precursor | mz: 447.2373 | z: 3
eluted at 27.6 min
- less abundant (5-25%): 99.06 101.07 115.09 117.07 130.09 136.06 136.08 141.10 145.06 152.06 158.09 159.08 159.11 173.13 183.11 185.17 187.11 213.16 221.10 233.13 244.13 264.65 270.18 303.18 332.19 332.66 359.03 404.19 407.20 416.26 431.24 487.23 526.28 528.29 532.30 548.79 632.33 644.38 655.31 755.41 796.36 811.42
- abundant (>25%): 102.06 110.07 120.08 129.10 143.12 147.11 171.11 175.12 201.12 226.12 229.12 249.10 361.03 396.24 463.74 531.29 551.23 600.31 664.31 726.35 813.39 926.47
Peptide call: GSVAVLSAEQNHK, probability 99%
Calculated monoisotopic mass: 1338.6892 Da
Share of listed intensity explained: 32%
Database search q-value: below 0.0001
Protein match: Genetic suppressor element 1 (GSE1, Q14687)
Position in protein: 1044-1056
Taxon: Homo sapiens
Labelled peaks: 147.11 y1; 526.28 y4; 655.31 y5; 726.35 y6; 813.39 y7; 407.20 y7^2; 926.47 y8; 463.74 y8^2; 548.79 y10^2; 145.06 b2; 244.13 b3; 129.10 y1-H2O; 130.09 y1-NH3; 796.36 y7-NH3; 226.12 b3-H2O; 117.07 a2; 270.18 internal VAV; 101.07 Q immonium; 102.06 E immonium; 110.07 H immonium

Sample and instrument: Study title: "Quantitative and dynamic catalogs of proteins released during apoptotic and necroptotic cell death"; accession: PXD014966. The biological material was derived from Homo sapiens. The sample: treatment: vehicle (DMSO); time: 7 h; method: label-free. Proteolysis was carried out with trypsin. Method used for fragmentation: HCD.